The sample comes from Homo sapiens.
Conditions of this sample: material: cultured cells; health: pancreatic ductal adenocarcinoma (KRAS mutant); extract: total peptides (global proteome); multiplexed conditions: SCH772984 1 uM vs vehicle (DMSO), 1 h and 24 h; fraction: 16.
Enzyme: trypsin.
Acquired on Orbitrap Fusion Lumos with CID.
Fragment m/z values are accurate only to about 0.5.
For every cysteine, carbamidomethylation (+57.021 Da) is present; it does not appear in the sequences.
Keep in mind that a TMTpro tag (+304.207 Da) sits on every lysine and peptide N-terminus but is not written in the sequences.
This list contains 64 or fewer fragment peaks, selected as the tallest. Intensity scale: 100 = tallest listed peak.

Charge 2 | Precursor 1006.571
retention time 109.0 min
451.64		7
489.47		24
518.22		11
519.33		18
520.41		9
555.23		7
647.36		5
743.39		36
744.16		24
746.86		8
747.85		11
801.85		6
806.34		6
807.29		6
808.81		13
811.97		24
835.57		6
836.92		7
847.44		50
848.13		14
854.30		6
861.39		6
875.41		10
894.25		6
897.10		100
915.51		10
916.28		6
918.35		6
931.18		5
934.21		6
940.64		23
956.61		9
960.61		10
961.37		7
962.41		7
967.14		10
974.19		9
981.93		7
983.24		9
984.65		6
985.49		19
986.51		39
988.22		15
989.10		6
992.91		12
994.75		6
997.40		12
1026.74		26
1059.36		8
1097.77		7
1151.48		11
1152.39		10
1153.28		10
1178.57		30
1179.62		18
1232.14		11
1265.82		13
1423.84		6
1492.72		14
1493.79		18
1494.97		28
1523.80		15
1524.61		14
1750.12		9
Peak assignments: y11 (1026.74); y12 (1097.77); y16 (1523.80); b2 (489.47); b6 (915.51); b7 (986.51); b12 (1423.84); precursor-H2O++ (997.40); y16 isotope (1524.61)
Candidates:
- AIPDLTAPVAAVQAAVSN 55%
- AIPDLTAPVAAVAQAVSN 5%
- something unlisted 40%
Two adjacent residues could be the other way round.
Observed mass: 2011.127 Da